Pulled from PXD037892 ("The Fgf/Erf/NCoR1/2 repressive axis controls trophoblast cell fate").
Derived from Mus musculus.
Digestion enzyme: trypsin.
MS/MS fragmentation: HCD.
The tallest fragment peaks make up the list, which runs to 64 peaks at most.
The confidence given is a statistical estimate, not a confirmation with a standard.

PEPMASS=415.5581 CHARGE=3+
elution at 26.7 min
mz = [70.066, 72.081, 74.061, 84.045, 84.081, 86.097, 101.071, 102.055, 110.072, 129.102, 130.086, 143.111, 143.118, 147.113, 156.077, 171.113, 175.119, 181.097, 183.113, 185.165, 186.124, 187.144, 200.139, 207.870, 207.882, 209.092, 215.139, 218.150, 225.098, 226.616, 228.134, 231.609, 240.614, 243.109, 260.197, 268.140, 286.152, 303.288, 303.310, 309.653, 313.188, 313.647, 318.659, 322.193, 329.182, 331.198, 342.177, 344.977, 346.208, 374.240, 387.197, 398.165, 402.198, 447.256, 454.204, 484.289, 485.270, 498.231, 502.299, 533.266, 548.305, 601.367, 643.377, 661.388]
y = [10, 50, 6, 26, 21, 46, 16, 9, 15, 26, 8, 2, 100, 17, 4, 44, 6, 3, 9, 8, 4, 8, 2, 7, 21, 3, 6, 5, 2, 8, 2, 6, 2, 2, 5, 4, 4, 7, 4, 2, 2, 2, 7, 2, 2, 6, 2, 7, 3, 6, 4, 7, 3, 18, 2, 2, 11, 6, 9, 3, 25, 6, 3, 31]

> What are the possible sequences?
ERETQVQNLK, probability 99%

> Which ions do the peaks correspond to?
72.08,immonium V
86.10,immonium L/I
84.05,immonium E-18
129.10,y1-18
84.08,immonium K-17
147.11,y1
101.07,immonium Q
485.27,y4-17
102.06,a1
502.30,y4
130.09,y1-17
398.17,b3-17
374.24,y3
74.06,y1^2
601.37,y5
498.23,b4-18
260.20,y2
286.15,b2
387.20,a3
268.14,b2-18
329.18,int(TQV)
484.29,y4-18
342.18,int(VQN)
313.65,b5-18^2

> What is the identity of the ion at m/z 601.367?
m/z 601.367, ion y5, the last 5 residues (VQNLK), charge 1+.

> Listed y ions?
y1, y2, y3, y4 and y5.